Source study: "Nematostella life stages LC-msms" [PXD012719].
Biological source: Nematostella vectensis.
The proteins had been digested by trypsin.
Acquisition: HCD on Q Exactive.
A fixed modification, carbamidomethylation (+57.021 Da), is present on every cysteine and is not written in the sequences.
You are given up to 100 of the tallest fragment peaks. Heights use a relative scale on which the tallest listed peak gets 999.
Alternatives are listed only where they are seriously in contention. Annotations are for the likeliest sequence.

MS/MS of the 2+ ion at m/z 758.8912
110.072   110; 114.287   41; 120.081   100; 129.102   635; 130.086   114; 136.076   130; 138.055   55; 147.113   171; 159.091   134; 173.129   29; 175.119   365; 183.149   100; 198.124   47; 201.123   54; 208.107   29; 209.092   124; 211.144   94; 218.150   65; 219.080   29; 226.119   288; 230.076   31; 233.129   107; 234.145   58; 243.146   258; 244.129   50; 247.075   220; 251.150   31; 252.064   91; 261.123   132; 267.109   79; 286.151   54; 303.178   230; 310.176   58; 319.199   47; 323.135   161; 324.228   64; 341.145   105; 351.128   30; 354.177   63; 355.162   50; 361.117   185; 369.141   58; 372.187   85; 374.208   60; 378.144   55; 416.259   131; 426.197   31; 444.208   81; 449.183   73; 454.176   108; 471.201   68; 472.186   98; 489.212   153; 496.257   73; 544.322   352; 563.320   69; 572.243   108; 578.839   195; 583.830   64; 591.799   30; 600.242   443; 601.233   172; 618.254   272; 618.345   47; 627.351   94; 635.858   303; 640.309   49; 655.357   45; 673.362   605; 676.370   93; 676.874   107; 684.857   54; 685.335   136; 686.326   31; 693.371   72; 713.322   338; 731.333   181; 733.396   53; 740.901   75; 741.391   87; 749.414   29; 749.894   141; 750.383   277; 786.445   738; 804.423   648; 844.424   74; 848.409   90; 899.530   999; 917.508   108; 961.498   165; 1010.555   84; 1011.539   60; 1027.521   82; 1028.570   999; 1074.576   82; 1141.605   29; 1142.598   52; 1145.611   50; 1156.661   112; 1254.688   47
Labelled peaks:
- 175.119: y1 +R
- 303.178: y2 +Q
- 544.322: y4 +LQ
- 673.362: y5 +E
- 786.445: y6 +I
- 899.530: y7 +I
- 1156.661: y9 +EK
- 578.839: y9²⁺
- 635.858: y10²⁺ +N
- 247.075: b2 +[+42.0106]-GM[+15.9949]
- 361.117: b3 +N
- 618.254: b5 +EK
- 731.333: b6 +I
- 844.424: b7 +I
- 286.151: y2-NH3
- 655.357: y5-H2O
- 627.351: y10-NH3²⁺
- 600.242: b5-H2O
- 601.233: b5-NH3
- 713.322: b6-H2O
- 219.080: a2
- 749.894: precursor-H2O²⁺
- 750.383: precursor-NH3²⁺
- 354.177: int(NEK-H2O)
- 372.187: int(NEK)
Assignment: [+42.0106]-GM[+15.9949]NEKIIELQQR (prob. 45%); alternatively [+42.0106]-GM[+15.9949]ENKIIELQQR (prob. 25%)
The peaks leave doubt about the order of one residue pair.
Precursor neutral mass: 1515.768 Da